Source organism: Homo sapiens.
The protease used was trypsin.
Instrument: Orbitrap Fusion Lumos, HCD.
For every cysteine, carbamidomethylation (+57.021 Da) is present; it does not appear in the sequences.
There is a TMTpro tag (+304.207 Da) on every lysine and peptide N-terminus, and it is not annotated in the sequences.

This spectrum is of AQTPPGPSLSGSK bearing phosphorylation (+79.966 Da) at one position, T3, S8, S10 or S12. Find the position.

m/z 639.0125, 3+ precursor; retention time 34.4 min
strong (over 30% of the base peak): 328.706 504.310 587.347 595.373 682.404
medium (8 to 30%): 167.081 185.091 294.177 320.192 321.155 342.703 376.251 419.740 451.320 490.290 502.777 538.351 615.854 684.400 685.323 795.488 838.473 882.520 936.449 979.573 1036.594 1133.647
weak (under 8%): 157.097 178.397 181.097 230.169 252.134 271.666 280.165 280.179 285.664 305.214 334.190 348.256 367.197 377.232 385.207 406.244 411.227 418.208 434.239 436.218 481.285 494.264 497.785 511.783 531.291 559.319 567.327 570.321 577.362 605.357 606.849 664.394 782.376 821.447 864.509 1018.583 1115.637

The modification is assigned to T3: AQT(ph)PPGPSLSGSK. Agreement with y10(2+) at 615.854, b6 at 936.449 and y7 at 979.573 is found for T3 but not for S8. The modification must be on T3, not on S10, to fit y10(2+) at 615.854, y4 at 682.404 and y5 at 795.488. Fits T3, not S12: y2 at 538.351, y3 at 595.373 and y4 at 682.404.

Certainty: 99%
Peak annotations:
| m/z | ion |
|---|---|
| 451.320 | y1 |
| 538.351 | y2 |
| 595.373 | y3 |
| 682.404 | y4 |
| 795.488 | y5 |
| 882.520 | y6 |
| 979.573 | y7 |
| 490.290 | y7(2+) |
| 1036.594 | y8 |
| 1133.647 | y9 |
| 567.327 | y9(2+) |
| 615.854 | y10(2+) |
| 376.251 | b1 |
| 504.310 | b2 |
| 685.323 | b3 |
| 782.376 | b4 |
| 936.449 | b6 |
| 577.362 | y3-18 |
| 664.394 | y4-18 |
| 864.509 | y6-18 |
| 481.285 | y7-18(2+) |
| 1018.583 | y8-18 |
| 1115.637 | y9-18 |
| 606.849 | y10-18(2+) |
| 587.347 | b3-98 |
| 684.400 | b4-98 |
| 838.473 | b6-98 |
| 348.256 | a1 |
| 157.097 | internal PS-28 |
| 167.081 | internal PS-18 |
| 185.091 | internal PS |
| 252.134 | internal PPG |
| 385.207 | internal PSLS |
| 436.218 | internal PPGPS |
| 305.214 | intact tag |